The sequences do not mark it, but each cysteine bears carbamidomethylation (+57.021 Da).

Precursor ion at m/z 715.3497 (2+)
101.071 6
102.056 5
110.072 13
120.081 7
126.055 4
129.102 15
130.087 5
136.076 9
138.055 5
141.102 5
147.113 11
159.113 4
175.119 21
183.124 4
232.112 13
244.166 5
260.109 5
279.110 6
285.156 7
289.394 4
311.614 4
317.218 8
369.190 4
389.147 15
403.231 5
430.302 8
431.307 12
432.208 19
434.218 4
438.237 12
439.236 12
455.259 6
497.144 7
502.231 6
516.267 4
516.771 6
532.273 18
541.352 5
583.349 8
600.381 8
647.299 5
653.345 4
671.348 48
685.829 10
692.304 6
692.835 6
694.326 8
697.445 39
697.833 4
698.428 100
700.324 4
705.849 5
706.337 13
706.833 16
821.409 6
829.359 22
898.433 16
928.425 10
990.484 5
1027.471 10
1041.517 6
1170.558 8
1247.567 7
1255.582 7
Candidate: (+26)-RAGELTEDEVER 0.85
Bond coverage: 6 of 11
Peak assignments:
101.071 6 n/a
102.056 5 immonium E
110.072 13 n/a
120.081 7 n/a
126.055 4 n/a
129.102 15 n/a
130.087 5 n/a
136.076 9 n/a
138.055 5 n/a
141.102 5 n/a
147.113 11 n/a
159.113 4 n/a
175.119 21 y1
183.124 4 b1
232.112 13 n/a
244.166 5 n/a
260.109 5 n/a
279.110 6 n/a
285.156 7 n/a
289.394 4 n/a
311.614 4 n/a
317.218 8 n/a
369.190 4 n/a
389.147 15 n/a
403.231 5 y3
430.302 8 n/a
431.307 12 n/a
432.208 19 n/a
434.218 4 n/a
438.237 12 n/a
439.236 12 n/a
455.259 6 n/a
497.144 7 n/a
502.231 6 n/a
516.267 4 n/a
516.771 6 n/a
532.273 18 y4
541.352 5 n/a
583.349 8 n/a
600.381 8 n/a
647.299 5 y5
653.345 4 n/a
671.348 48 n/a
685.829 10 n/a
692.304 6 n/a
692.835 6 n/a
694.326 8 n/a
697.445 39 n/a
697.833 4 n/a
698.428 100 n/a
700.324 4 n/a
705.849 5 n/a
706.337 13 n/a
706.833 16 precursor-NH3^2
821.409 6 n/a
829.359 22 n/a
898.433 16 b8
928.425 10 n/a
990.484 5 y8
1027.471 10 b9
1041.517 6 n/a
1170.558 8 n/a
1247.567 7 y11
1255.582 7 b11

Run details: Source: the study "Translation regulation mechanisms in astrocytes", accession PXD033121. Biological source: Mus musculus. Digestion was done with trypsin. Peptides were fragmented with HCD and the spectra were recorded on Q Exactive HF.